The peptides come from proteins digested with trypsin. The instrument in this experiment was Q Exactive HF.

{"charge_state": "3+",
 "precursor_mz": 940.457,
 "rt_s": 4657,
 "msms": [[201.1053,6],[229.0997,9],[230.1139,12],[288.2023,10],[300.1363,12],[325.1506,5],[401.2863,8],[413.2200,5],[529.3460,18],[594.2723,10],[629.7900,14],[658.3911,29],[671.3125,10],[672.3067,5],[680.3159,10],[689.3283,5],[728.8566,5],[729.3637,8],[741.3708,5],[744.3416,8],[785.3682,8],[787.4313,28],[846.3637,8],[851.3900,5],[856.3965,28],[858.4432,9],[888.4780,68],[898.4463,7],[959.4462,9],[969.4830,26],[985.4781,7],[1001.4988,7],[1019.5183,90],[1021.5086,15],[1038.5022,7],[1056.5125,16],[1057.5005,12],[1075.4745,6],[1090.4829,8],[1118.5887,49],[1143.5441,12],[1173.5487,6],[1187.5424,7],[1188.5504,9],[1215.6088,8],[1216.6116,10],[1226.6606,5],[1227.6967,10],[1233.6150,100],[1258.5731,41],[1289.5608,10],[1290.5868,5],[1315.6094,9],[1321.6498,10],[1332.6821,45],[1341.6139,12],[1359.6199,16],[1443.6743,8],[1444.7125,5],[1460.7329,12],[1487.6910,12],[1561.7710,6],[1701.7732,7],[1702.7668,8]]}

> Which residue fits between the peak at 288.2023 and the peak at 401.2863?
The gap amounts to 113.0840; the matching residue is leucine or isoleucine (L/I) at residue mass 113.0841.

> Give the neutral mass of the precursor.
The neutral mass is 2818.349 Da, from (m/z − 1.00728) × 3.

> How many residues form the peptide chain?
A total of 25 residues.

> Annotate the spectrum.
int. PM-CO at 201.11, int. PM at 229.10, int. TQ at 230.11, y2 at 288.20, b3 at 300.14, y3 at 401.29, b4 at 413.22, y4 at 529.35, b12 2+ at 629.79, y5 at 658.39, b13-H2O 2+ at 671.31, b13 2+ at 680.32, b7 at 741.37, b14 2+ at 744.34, b15-NH3 2+ at 785.37, y6 at 787.43, b16 2+ at 851.39, b8 at 856.40, y7 at 888.48, b9 at 969.48, y8-H2O at 1001.50, y8 at 1019.52, b10-H2O at 1038.50, b10 at 1056.51, y9 at 1118.59, b11 at 1143.54, y10-H2O at 1215.61, y10-H2O iso1 at 1216.61, y10 at 1233.62, b12 at 1258.57, y11 at 1332.68, b13-H2O at 1341.61, b13 at 1359.62, y12 at 1460.73, b14 at 1487.69, b16 at 1701.77, b16 iso1 at 1702.77

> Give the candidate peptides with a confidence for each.
APMLGRDDLSSDTQVDVMTEEQLLR - near certain, 99%

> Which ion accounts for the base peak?
mz=1233.6150; ion=y10; description=the last 10 residues (DVMTEEQLLR), charge 1+

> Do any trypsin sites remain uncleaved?
Cleavage was missed after R6, for a total of 1.

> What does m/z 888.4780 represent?
The annotation at m/z 888.4780 is y7, which stands for the last 7 residues (TEEQLLR), charge 1+.

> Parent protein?
DNA-directed RNA polymerase subunit omega (rpoZ, A0A1I7N1Q8, Hyphomicrobium facile), residues 94 to 118.